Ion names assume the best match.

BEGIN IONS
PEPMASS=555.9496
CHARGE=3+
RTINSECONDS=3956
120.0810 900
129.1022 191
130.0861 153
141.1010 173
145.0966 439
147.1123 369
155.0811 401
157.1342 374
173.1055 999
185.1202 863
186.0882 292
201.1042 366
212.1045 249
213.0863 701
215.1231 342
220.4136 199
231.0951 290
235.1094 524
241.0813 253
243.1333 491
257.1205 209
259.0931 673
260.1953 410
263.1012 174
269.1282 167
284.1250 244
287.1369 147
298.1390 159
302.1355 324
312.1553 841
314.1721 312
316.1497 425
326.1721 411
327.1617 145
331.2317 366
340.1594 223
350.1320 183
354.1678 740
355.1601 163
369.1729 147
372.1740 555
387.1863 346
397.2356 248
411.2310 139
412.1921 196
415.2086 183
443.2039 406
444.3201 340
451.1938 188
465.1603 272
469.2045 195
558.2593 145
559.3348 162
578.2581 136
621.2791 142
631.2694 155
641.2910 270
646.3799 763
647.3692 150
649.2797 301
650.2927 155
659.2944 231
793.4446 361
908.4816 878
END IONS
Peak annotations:
  120.0810 imm. F
  129.1022 y1-H2O
  130.0861 y1-NH3
  145.0966 a2
  147.1123 y1
  155.0811 b2-H2O
  260.1953 y2
  284.1250 b3-H2O
  287.1369 int GQT
  298.1390 int TVD-H2O
  302.1355 b3
  316.1497 int TVD
  331.2317 y3
  350.1320 int DFS
  355.1601 b4-H2O
  387.1863 int SDLA
  444.3201 y4
  465.1603 int DFSD
  558.2593 b6
  559.3348 y5
  641.2910 b7-H2O
  646.3799 y6
  659.2944 b7
  793.4446 y7
  908.4816 y8
Sequence: ATEAGQTVDFSDLAIK
Assignment confidence: very high
Runners-up: n/a
Calculated monoisotopic mass: 1664.8257 Da; Share of listed intensity explained: 39%; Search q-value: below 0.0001; Protein match: Glycerol uptake facilitator protein (SP_1491, A0A0H2UQR5); Protein positions: 182-197; Taxon: Streptococcus pneumoniae

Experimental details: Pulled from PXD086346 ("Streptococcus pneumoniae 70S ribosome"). This sample is of Streptococcus pneumoniae TIGR4 origin. The sample: strain: TIGR4; material: purified 70S ribosome; genotype: wild type; extract: in-gel trypsin digest, three gel slices. Protease used: trypsin. The mass spectrometer was Q Exactive HF.